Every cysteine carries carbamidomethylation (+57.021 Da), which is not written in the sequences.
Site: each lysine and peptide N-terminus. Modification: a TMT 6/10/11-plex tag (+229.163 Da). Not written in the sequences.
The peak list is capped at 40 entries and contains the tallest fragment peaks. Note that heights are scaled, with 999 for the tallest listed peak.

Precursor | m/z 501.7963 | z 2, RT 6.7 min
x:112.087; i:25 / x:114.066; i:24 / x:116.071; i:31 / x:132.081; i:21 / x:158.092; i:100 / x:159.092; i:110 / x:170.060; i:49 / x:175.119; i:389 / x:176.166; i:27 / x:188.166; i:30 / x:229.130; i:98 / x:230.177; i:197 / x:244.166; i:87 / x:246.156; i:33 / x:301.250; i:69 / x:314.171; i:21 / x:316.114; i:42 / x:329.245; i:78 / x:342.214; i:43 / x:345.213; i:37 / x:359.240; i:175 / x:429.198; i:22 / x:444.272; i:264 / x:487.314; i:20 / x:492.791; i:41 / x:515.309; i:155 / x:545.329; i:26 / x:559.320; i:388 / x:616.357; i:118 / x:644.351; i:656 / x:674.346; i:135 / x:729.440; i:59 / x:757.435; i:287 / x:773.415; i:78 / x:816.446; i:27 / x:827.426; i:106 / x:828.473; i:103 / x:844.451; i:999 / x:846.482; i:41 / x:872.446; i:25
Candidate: VDAELAR
Certainty: 0.99
Modifications: only the fixed ones
Chemical formula: C40[13C]4H76N11[15N]O14
Monoisotopic mass: 1001.5708 Da
Precursor error: +7.2 ppm
Share of listed intensity explained: 63%
From protein: Regulator of ribonuclease activity A (rraA, P0A8R2)
Location: 74-80
Precursor neutral mass: 1001.578 Da
Cleavage: one end was not made by the enzyme
Stretches of unproven order: none
Marked peaks: immonium R-NH3 = 112.087, y1-NH3 = 158.092, y1 = 175.119, y2-NH3 = 229.130, y2 = 246.156, a1 = 301.250, internal AEL = 314.171, internal DAE = 316.114, b1 = 329.245, y3-NH3 = 342.214, y3 = 359.240, internal DAEL = 429.198, b2 = 444.272, a3 = 487.314, precursor-H2O++ = 492.791, b3 = 515.309, y5 = 559.320, a4 = 616.357, b4 = 644.351, y6 = 674.346, a5 = 729.440, b5 = 757.435, b6 = 828.473

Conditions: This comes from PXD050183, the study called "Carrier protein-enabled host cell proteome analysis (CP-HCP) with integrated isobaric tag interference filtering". Material from Escherichia coli was analysed. Sample details: strain: DH5-alpha; material: cell lysate digest; medium: LB broth. The enzyme used for digestion was trypsin. The peptide ions were fragmented by HCD; the mass spectrometer was Orbitrap Fusion.